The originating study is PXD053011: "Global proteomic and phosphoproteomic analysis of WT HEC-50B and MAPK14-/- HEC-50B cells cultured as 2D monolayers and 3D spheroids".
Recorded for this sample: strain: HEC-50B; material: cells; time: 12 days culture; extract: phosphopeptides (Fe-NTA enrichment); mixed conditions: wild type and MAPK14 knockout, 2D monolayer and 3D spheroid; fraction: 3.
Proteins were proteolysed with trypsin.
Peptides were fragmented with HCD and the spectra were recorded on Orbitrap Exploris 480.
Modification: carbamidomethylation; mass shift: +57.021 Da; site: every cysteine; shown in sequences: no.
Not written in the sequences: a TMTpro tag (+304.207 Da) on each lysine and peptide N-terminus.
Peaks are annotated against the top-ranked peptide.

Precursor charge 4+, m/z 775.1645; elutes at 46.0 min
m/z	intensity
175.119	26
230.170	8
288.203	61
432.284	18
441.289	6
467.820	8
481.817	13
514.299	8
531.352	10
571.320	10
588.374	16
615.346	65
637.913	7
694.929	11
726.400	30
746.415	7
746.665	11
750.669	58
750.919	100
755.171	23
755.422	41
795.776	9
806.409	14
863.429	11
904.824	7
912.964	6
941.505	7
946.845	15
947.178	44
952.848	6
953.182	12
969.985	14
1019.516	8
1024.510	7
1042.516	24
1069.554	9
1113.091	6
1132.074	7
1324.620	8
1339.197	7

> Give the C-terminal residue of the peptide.
Arginine (R).

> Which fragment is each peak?
y1+ = 175.119, y2+ = 288.203, y4+ = 514.299, y5+ = 615.346, y9+ = 1042.516, y14++ = 806.409, y15++ = 863.429, y16++ = 912.964, y17++ = 969.985, y18++ = 1019.516, y9-H2O+ = 1024.510, y21-H3PO4++ = 1132.074, b3-H3PO4++ = 432.284, b4-H3PO4++ = 481.817, b5-H3PO4++ = 531.352, b6-H3PO4++ = 588.374, b7-H3PO4++ = 637.913, b8-H3PO4++ = 694.929, b12-H2O++ = 941.505, prec-H3PO4++++ = 750.669, prec-H3PO4++++ isotope = 750.919

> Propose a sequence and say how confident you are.
KGS(+79.97)VVNVNPTNTRPQSDTPEIR (very high, 99%)

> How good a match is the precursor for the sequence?
A theoretical m/z of 775.1626 puts the error at +2.4 ppm.